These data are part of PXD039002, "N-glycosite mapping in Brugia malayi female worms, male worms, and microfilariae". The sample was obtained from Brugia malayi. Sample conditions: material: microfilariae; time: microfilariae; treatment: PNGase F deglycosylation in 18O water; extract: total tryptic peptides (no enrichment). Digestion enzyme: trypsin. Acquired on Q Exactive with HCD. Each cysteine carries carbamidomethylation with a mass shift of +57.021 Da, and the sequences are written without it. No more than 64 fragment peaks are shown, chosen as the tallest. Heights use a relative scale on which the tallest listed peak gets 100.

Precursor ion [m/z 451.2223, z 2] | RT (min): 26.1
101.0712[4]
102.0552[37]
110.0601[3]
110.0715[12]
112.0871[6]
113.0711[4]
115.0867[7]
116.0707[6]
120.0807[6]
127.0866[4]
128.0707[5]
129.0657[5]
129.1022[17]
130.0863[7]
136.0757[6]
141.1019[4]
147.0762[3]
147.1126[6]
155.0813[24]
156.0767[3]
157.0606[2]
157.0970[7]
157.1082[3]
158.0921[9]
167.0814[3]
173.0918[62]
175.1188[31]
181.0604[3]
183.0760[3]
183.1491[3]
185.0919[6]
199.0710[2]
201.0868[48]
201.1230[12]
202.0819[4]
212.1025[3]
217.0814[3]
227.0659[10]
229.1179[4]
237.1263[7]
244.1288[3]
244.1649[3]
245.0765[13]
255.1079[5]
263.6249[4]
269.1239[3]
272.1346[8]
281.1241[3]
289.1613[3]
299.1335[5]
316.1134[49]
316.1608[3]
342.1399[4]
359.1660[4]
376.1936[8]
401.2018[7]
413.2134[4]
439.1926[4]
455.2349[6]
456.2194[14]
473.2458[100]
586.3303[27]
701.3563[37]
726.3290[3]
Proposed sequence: AEDLPSNR
Posterior probability: 99%
Close rivals: none
Elemental formula: C36H60N12O15
Calculated monoisotopic mass: 900.4301 Da
Error: -0.1 ppm
Share of listed intensity explained: 74%
Backbone bonds with an ion: 6 of 7
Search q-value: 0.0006
Stretches of unproven order: A1-E2
Peaks accounted for: 175.1188 y1 +R, 289.1613 y2 +N, 376.1936 y3 +S, 473.2458 y4 +P, 237.1263 y4 2+, 586.3303 y5 +L, 701.3563 y6 +D, 201.0868 b2 +AE, 316.1134 b3 +D, 157.1082 y1-H2O, 158.0921 y1-NH3, 272.1346 y2-NH3, 359.1660 y3-NH3, 455.2349 y4-H2O, 456.2194 y4-NH3, 183.0760 b2-H2O, 173.0918 a2, 157.0970 internal PS-CO, 167.0814 internal PS-H2O, 185.0919 internal PS, 201.1230 internal DL-CO, 202.0819 internal SN, 217.0814 internal ED-CO, 227.0659 internal ED-H2O, 229.1179 internal DL, 245.0765 internal ED, 281.1241 internal PSN-H2O, 299.1335 internal PSN, 102.0552 immonium E, 112.0871 immonium R-NH3